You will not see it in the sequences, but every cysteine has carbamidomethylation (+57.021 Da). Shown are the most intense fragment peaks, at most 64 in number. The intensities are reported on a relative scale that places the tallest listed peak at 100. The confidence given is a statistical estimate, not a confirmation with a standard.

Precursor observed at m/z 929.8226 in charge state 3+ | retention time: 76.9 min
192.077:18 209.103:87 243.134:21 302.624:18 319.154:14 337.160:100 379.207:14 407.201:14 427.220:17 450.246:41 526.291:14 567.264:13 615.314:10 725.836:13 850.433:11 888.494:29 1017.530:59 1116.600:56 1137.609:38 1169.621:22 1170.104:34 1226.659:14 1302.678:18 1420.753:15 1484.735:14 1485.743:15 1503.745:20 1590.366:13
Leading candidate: AHQIPITDVLTNPSHLQLLESWM[Oxidation]K
Chance of being right: 0.90
PTMs: oxidation on M23
Precursor error: +1.2 ppm
Matched intensity: 58%
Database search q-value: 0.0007
Source protein: Xylulose 5-phosphate/Fructose 6-phosphate phosphoketolase N-terminal domain-containing protein (ASPBRDRAFT_137379, A0A1L9U589)
Protein positions: 324-347
Taxon: Aspergillus brasiliensis
Measured neutral mass: 2786.446 Da
Residues the ladder does not order: A1-H2, P5-L10, T11-N12, P13-E20, S21-K24
Interpreted peaks: 209.103: b2 | 243.134: int LE | 319.154: b3-H2O | 337.160: b3 | 379.207: int HQI | 427.220: int PITD | 450.246: b4 | 526.291: int PITDV | 567.264: y4 | 850.433: y14^2+ | 1137.609: y20-CH4SO^2+ | 1169.621: y20^2+ | 1420.753: y12-CH4SO | 1484.735: y12 | 1485.743: y12 isotope

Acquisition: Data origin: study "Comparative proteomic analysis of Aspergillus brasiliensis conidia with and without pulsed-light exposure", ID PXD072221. In terms of species, the sample is from Aspergillus brasiliensis CBS 101740. Sample details: strain: CBS 101740; material: conidia; treatment: pulsed light; dose: 1.24 J/cm2. For digestion, trypsin was used. The peptides were measured on Q Exactive HF.